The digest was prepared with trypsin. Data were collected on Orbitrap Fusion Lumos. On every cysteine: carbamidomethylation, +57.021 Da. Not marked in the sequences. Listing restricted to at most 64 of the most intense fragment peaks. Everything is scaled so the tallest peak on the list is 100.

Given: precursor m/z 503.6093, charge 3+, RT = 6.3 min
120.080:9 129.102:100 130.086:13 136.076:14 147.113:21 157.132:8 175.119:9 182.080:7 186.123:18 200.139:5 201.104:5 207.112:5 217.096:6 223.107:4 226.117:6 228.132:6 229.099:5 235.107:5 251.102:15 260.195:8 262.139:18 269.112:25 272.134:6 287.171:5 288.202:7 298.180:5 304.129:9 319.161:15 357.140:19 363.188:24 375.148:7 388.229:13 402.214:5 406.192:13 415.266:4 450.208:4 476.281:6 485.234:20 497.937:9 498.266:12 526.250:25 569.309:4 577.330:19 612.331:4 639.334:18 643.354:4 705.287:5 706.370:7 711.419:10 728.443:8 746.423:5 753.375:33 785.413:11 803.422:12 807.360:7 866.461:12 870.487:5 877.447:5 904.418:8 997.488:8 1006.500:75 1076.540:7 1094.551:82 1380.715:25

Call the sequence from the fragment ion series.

A neutral mass of 1507.806 Da follows from the precursor at m/z 503.6093 with charge 3+.

y ions read from the C-terminal end; the starting point is water plus a proton (19.018):
y1 147.113: +128.095 = K
y2 262.139: +115.026 = D
y3 363.188: +101.049 = T
y4 526.250: +163.062 = Y
y5 639.334: +113.084 = L/I
y6 753.375: +114.041 = N
y7 866.461: +113.086 = L/I
y9 1094.551: +228.090 = a gap, perhaps M + P, or N + N
y(n) 1380.715: +286.164 = a gap that this step does not resolve
What is left from the last y ion to MH+: 128.10 = K

The b-ion series, read from the N-terminus, with a start of 1.007 (one proton):
b(n) 287.171: +286.164 = a gap that this step does not resolve
b(n) 415.266: +128.095 = K
b(n) 643.354: +228.088 = a gap, perhaps M + P, or N + N
b(n) 870.487: +227.133 = a gap, perhaps A + R, or L/I + N, or Q + V

b 287.171 plus y 1380.715 differs from the neutral mass plus two protons by 158.07 = a gap, perhaps A + S, or G + T

These steps get as far as K<158.07>K<228.088>LNLYTDK, leaving the gaps open. Mass does not tell L from I, so L stands for either.

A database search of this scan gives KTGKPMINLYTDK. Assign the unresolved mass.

158.07 Da is TG, whose residues add up to 158.069.
228.088 Da is PM, whose residues add up to 228.093.
Total: 1507.807 Da calculated, 1507.806 Da from the precursor.

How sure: 99%
Fragment matches: 129.102 [y(1)-H2O]; 130.086 [y(1)-NH3]; 136.076 [Y immonium]; 147.113 [y(1)]; 262.139 [y(2)]; 287.171 [b(3)]; 363.188 [y(3)]; 415.266 [b(4)]; 497.937 [p-NH3^3]; 526.250 [y(4)]; 569.309 [internal PMINL]; 639.334 [y(5)]; 643.354 [b(6)]; 753.375 [y(6)]; 866.461 [y(7)]; 870.487 [b(8)]; 1076.540 [y(9)-H2O]; 1094.551 [y(9)]; 1380.715 [y(12)]